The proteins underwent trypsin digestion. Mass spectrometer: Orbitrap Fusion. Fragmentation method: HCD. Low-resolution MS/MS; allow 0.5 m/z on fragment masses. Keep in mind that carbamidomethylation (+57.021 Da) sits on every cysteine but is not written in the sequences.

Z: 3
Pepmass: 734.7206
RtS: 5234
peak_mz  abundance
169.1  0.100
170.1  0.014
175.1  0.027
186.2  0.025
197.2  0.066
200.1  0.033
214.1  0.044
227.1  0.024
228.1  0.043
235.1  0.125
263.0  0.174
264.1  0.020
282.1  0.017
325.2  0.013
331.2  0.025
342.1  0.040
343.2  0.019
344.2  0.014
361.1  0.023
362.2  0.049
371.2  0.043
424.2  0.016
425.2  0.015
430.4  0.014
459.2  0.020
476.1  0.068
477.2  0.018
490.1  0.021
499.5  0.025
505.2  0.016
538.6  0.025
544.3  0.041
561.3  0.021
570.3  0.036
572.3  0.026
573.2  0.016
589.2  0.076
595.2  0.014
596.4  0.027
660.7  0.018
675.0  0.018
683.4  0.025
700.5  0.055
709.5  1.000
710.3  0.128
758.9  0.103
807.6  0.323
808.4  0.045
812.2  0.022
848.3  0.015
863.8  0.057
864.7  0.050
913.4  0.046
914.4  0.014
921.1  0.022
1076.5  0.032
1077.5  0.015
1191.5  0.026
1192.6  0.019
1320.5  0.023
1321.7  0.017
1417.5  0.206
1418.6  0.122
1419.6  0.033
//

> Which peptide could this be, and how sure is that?
DFVNLPVPEDYTEIAKPVR
Confidence: 99%

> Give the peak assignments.
175.1 y1, 371.2 y3, 186.2 y3²⁺, 570.3 y5, 683.4 y6, 342.1 y6²⁺, 913.4 y8, 1076.5 y9, 1191.5 y10, 596.4 y10²⁺, 1320.5 y11, 1417.5 y12, 709.5 y12²⁺, 758.9 y13²⁺, 807.6 y14²⁺, 863.8 y15²⁺, 921.1 y16²⁺, 263.0 b2, 362.2 b3, 476.1 b4, 589.2 b5, 572.3 b5-NH3, 235.1 a2, 477.2 b4+i, 914.4 y8+i, 1077.5 y9+i, 1192.6 y10+i, 1321.7 y11+i, 1418.6 y12+i